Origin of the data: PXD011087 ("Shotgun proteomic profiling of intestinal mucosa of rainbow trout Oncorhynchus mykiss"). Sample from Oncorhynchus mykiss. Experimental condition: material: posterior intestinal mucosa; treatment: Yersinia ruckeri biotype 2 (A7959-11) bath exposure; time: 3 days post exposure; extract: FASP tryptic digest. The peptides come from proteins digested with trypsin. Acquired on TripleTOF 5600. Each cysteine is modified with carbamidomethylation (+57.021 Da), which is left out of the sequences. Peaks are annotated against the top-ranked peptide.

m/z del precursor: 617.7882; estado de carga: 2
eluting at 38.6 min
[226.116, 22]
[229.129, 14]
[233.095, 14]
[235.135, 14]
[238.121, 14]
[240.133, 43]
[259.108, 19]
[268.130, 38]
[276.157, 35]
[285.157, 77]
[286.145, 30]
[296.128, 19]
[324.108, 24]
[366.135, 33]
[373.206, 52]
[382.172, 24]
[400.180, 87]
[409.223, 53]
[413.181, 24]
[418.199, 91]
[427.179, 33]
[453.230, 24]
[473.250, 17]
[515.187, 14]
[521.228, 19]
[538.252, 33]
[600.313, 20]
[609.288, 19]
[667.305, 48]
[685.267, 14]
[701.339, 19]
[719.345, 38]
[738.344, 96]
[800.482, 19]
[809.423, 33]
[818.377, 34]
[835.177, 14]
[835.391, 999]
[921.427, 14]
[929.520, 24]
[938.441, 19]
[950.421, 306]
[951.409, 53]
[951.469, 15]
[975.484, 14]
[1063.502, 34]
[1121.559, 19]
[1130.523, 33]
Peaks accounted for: y3+ = 409.223, y4+ = 538.252, y5+ = 667.305, y6+ = 738.344, y7+ = 835.391, y7++ = 418.199, y8+ = 950.421, y9+ = 1063.502, b3+ = 285.157, b4+ = 400.180, y2-NH3+ = 229.129, y4-NH3+ = 521.228, y7-NH3+ = 818.377, b3-NH3+ = 268.130, b4-H2O+ = 382.172, internal PAEE = 427.179
Interpretation: NGLDPAEEYAR (99%)
Modified residues: none
Molecular formula: C52H79N15O20
Calculated monoisotopic mass: 1233.5626 Da
Precursor mass error: -0.6 ppm
Bonds covered: 7 of 10
Measured neutral mass: 1233.562 Da
Order not shown by the fragments: N1-G2, Y9-R11